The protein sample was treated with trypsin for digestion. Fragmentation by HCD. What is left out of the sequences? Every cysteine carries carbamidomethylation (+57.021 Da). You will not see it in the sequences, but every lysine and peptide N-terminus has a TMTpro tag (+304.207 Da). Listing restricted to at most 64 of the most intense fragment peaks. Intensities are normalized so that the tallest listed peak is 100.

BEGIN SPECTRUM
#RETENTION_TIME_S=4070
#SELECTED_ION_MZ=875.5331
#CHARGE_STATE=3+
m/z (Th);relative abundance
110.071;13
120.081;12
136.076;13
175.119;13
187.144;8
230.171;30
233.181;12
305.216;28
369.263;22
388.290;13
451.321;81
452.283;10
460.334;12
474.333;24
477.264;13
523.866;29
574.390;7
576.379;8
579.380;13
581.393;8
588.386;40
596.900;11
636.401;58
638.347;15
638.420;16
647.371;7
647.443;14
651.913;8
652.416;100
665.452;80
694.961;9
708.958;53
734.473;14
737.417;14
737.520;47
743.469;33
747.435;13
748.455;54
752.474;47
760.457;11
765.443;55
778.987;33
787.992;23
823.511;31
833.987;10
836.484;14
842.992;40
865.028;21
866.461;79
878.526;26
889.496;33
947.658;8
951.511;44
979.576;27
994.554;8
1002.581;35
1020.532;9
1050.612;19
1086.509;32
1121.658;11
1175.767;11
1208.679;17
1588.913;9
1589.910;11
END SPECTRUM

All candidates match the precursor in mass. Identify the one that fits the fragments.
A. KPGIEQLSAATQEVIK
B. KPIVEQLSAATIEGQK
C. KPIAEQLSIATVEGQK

Answer B: KPIVEQLSAATIEGQK. Matching the b and y ions to the spectrum gives 3 for A, 21 for B and 8 for C.

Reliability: secure, 99%
Annotated peaks: 451.321: y(1) | 579.380: y(2) | 636.401: y(3) | 765.443: y(4) | 878.526: y(5) | 979.576: y(6) | 1050.612: y(7) | 1121.658: y(8) | 1208.679: y(9) | 737.520: b(1) | 369.263: b(1)²⁺ | 947.658: b(3) | 474.333: b(3)²⁺ | 523.866: b(4)²⁺ | 1175.767: b(5) | 588.386: b(5)²⁺ | 652.416: b(6)²⁺ | 708.958: b(7)²⁺ | 752.474: b(8)²⁺ | 787.992: b(9)²⁺ | 823.511: b(10)²⁺ | 747.435: y(4)-H2O | 743.469: b(8)-H2O²⁺ | 778.987: b(9)-H2O²⁺ | 865.028: b(11)-H2O²⁺ | 305.216: intact tag